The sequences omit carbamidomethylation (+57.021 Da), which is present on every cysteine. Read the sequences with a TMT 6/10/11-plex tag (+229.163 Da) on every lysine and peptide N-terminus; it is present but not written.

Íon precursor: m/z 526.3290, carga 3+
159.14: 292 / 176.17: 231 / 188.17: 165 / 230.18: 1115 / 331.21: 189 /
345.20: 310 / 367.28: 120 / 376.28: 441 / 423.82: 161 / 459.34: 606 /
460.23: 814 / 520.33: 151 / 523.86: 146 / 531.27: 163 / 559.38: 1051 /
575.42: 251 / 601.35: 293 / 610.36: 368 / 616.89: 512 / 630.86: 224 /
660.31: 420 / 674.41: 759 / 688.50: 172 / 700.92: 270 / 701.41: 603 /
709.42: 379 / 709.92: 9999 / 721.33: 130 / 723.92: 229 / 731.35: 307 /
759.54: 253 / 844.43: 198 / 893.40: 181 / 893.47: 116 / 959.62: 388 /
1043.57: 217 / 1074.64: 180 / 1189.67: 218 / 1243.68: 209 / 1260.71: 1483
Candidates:
* DDAEALKK | 0.99
Modified residues: only the fixed ones | Theoretical neutral mass: 1575.9441 Da | Precursor error: +13.4 ppm | Intensity explained: 23% | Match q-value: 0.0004 | Protein: Large ribosomal subunit protein bL12 (rplL, P0A7K4) | Position in protein: 102-109 | Species: Escherichia coli | Order not fixed by the main ion series: none
Fragment annotation: y6++ (559.38) | b2 (460.23) | y4++ (459.34) | y7++ (616.89) | y1 (376.28) | b4 (660.31) | b1 (345.20) | b5 (731.35) | b7++ (601.35) | b6 (844.43) | b3 (531.27) | y3++ (423.82) | parent-H2O+++ (520.33) | y5++ (523.86) | y2++ (367.28)

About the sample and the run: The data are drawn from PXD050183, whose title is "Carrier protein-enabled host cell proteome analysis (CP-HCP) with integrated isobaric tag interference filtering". The sample analysed here came from Escherichia coli. Digestion enzyme: trypsin. Instrument and fragmentation method: Orbitrap Fusion, HCD.